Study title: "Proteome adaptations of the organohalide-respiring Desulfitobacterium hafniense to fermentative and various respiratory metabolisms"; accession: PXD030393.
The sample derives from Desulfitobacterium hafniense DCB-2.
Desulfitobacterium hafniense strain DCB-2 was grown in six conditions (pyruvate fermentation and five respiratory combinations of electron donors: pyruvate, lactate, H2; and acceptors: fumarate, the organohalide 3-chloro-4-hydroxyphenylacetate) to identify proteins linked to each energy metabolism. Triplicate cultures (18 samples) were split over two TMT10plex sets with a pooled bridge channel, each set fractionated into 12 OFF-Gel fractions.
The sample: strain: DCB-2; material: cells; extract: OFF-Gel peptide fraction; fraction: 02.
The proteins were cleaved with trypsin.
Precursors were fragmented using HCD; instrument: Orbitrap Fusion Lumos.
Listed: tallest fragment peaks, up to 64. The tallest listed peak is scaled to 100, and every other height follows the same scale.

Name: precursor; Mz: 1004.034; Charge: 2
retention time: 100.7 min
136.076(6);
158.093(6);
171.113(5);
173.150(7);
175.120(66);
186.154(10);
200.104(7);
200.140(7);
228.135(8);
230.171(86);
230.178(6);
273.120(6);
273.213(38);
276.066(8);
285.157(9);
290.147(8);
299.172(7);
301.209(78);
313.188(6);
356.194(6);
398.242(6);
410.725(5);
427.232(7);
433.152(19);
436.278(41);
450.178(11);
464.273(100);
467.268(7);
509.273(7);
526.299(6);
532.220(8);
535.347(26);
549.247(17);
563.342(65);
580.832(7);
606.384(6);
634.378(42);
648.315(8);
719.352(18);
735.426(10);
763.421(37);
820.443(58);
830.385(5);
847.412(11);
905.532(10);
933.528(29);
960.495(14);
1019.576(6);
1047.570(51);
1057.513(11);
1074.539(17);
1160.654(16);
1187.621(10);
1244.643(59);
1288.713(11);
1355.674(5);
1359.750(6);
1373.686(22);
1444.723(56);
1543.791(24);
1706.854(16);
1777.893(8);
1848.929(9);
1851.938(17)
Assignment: (+229.16)-AYVAEGLNIQAVVC(+57.02)DR
Chance of being right: 99%
Alternative assignments: none
Theoretical neutral mass: 2006.0458 Da
Matched intensity: 93%
Bond coverage: 15 of 15
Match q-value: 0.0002
Protein: Sulfite reductase, dissimilatory-type alpha subunit (Dhaf_0252, B8G0Q1)
Location: 239-254
Organism: Desulfitobacterium hafniense
Neutral mass: 2006.053 Da
Residues whose order the peaks leave open: none
Peak assignments: 136.076 (imm(Y)), 158.093 (y1-NH3), 171.113 (internal VA), 175.120 (y1), 200.104 (internal QA), 200.140 (internal LN-CO), 228.135 (internal LN), 230.171 (whole tag), 273.120 (y2-NH3), 273.213 (a1), 276.066 (internal C(+57.02)D), 285.157 (internal GLN), 290.147 (y2), 299.172 (internal QAV), 301.209 (b1), 313.188 (internal IQA), 356.194 (internal NIQ), 398.242 (internal GLNI), 427.232 (internal NIQA), 433.152 (y3-NH3), 436.278 (a2), 450.178 (y3), 464.273 (b2), 532.220 (y4-NH3), 535.347 (a3), 549.247 (y4), 563.342 (b3), 606.384 (a4), 634.378 (b4), 648.315 (y5), 719.352 (y6), 735.426 (a5), 763.421 (b5), 820.443 (b6), 830.385 (y7-NH3), 847.412 (y7), 905.532 (a7), 933.528 (b7), 960.495 (y8), 1019.576 (a8), 1047.570 (b8), 1057.513 (y9-NH3), 1074.539 (y9), 1160.654 (b9), 1187.621 (y10), 1244.643 (y11), 1288.713 (b10), 1355.674 (y12-H2O), 1359.750 (b11), 1373.686 (y12), 1444.723 (y13), 1543.791 (y14), 1706.854 (y15)